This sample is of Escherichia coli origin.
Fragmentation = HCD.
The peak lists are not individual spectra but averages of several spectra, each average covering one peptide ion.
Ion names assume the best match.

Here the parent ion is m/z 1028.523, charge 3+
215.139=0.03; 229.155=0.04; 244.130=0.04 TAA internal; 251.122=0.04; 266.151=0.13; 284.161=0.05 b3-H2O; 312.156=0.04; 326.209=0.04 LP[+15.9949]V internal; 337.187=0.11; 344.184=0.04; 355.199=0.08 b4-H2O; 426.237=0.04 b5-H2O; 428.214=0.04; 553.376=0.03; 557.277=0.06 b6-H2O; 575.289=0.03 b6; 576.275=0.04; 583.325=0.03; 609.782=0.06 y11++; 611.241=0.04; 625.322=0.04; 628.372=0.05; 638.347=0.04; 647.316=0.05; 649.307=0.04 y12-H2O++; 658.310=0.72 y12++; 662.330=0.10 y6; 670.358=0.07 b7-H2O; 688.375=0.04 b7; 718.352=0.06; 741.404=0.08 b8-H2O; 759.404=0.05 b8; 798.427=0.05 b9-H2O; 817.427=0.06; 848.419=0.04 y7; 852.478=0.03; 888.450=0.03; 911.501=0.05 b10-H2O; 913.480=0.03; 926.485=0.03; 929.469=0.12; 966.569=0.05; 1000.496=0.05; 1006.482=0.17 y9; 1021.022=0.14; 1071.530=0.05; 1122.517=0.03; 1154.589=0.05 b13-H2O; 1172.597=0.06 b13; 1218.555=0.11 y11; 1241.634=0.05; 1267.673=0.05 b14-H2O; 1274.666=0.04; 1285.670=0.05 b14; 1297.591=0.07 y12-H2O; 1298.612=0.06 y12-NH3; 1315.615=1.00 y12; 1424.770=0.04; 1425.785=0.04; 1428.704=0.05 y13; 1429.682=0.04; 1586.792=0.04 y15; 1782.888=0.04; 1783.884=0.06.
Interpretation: TVTAAMLAGLGDALP[+15.9949]VSALPPDGTWPMGTTR - 90%
PTMs: oxidation on P15
Bond coverage: 12 of 30
Source protein: Probable pyruvate-flavodoxin oxidoreductase (ydbK, P52647)
Residues whose order the peaks leave open: T1-M6, G9-A13, P15-V16, S17-A18, P21-D22, G23-T24, P26-R31